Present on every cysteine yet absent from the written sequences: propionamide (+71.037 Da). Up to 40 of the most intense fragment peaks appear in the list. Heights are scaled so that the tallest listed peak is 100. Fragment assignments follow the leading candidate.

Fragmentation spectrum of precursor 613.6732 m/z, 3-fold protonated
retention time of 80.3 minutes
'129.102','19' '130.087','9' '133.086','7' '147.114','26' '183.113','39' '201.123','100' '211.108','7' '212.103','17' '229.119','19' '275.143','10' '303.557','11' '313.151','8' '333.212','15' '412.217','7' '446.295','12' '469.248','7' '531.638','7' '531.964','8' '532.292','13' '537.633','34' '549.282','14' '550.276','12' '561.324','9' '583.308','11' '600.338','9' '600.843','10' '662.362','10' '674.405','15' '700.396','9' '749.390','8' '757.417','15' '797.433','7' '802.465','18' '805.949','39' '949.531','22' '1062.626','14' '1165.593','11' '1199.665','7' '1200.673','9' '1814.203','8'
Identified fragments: 129.102 y1-H2O, 130.087 y1-NH3, 147.114 y1, 201.123 a2, 211.108 b2-H2O, 212.103 int. PN, 229.119 b2, 313.151 int. PNT, 333.212 y3, 412.217 int. VPNT, 446.295 y4, 537.633 y14+++, 561.324 y5, 583.308 b10++, 600.338 y10++, 600.843 y10++ isotope, 662.362 int. PNTVHL, 674.405 y6, 700.396 y12++, 757.417 y13++, 797.433 b14++, 802.465 y7, 805.949 y14++, 949.531 y8, 1062.626 y9, 1165.593 b10, 1199.665 y10, 1200.673 y10 isotope
ID: EVPNTVHLFQLDISVK (99%)
Error: +2.2 ppm
Explained intensity: 77%
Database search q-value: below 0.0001
From protein: NADH dehydrogenase [ubiquinone] 1 alpha subcomplex subunit 6 (NDUFA6, Q02366)
Organism: Bos taurus

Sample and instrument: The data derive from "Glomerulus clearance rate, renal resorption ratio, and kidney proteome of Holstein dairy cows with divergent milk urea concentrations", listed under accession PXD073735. The sample under study is from Bos taurus. Sample conditions: strain: German Holstein; material: kidney cortex and medulla; medium: total mixed ration, 15% crude protein. Proteins were subjected to digestion with trypsin. MS instrument: Q Exactive HF.